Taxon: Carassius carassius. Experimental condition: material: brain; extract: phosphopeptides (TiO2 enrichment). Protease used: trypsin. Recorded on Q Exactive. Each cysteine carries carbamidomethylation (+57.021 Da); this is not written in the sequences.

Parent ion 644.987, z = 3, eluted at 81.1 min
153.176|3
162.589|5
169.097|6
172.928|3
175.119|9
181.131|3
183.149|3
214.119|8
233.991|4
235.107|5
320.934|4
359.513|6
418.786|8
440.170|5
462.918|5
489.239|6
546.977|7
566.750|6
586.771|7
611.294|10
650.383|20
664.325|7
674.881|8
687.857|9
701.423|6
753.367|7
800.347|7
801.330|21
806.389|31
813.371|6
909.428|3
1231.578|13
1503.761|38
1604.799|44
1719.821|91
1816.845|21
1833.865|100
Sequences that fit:
* VNDTETRLECLLNNNK: 90%
Molecular formula: C78H133N25O30S
Monoisotopic mass: 1931.9371 Da
Order taken from the database: T6-L12, N13-K16
Annotation: 214.119 b2, 489.239 y4, 687.857 y11++, 1503.761 y12, 1604.799 y13, 1719.821 y14, 1816.845 y15-NH3, 1833.865 y15